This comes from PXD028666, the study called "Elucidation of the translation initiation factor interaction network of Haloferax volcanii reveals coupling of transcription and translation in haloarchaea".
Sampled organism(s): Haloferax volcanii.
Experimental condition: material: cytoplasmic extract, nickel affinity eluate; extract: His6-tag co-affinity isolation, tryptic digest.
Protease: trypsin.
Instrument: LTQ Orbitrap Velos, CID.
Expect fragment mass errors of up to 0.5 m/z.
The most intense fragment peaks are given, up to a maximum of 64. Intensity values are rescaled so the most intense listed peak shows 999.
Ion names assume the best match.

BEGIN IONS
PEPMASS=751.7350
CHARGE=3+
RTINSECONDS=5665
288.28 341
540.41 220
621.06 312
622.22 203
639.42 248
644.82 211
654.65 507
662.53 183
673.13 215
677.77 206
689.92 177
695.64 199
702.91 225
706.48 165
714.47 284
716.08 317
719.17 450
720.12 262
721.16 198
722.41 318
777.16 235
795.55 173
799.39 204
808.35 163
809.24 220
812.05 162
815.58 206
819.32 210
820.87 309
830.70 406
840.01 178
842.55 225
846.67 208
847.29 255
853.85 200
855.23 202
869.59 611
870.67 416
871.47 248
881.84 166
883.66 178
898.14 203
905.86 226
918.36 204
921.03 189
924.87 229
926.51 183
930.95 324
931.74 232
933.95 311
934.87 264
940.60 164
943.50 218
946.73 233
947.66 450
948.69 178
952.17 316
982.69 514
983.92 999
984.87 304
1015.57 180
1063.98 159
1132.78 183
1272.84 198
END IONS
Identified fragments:
288.28	y2
540.41	y4
639.42	y5
654.65	y11^2+
689.92	y19^3+
719.17	y20^3+
808.35	b16^2+
815.58	b9
869.59	y7
870.67	y7 13C
905.86	y16^2+
933.95	y17^2+
946.73	b10
982.69	y8
983.92	b19^2+
Potential peptides:
  VSVTGSKGVMPEVIETVHDLR 99%
Elemental formula: C97H165N27O32S
Error: -0.1 ppm
Intensity explained: 33%
Bonds covered: 11 of 20
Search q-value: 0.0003
Neutral mass: 2252.183 Da
Residues whose order the peaks leave open: V3-T4, S6-V9, P11-V13, E15-T16, H18-D19, L20-R21